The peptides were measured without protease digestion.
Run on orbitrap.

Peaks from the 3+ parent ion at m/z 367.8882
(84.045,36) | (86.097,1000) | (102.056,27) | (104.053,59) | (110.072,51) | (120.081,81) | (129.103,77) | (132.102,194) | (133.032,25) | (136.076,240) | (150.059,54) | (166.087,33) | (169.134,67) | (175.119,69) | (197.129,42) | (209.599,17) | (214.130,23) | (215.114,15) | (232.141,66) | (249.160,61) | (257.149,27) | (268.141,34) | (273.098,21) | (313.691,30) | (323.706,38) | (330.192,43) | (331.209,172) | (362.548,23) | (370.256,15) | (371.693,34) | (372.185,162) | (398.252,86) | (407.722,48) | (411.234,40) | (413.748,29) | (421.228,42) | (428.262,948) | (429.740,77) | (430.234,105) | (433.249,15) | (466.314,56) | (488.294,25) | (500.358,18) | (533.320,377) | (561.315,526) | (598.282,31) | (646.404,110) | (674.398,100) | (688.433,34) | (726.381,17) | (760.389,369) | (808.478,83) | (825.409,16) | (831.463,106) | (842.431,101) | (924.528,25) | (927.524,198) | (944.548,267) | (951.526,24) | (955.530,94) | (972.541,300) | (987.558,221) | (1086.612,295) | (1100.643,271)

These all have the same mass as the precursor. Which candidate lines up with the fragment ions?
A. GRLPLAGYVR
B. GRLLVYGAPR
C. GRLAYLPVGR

GRLAYLPVGR, choice C.

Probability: 0.99
Fragment matches: Imm-L/I = 86.097, y4 = 428.262, b5 = 561.315, a5 = 533.320, Imm-Y = 136.076, y3 = 331.209, a6 = 646.404, b6 = 674.398, b4 = 398.252, y1 = 175.119, internal PV-28 = 169.134, y2 = 232.141, internal PV = 197.129, y4-17 = 411.234, b2 = 214.130, a4 = 370.256, y2-17 = 215.114
Likely also present: QRMSTRVLL/3 at m/z 368.55, with y1 = 132.102, y4 = 500.358, y6 = 688.433, b6 = 760.389, b8 = 972.541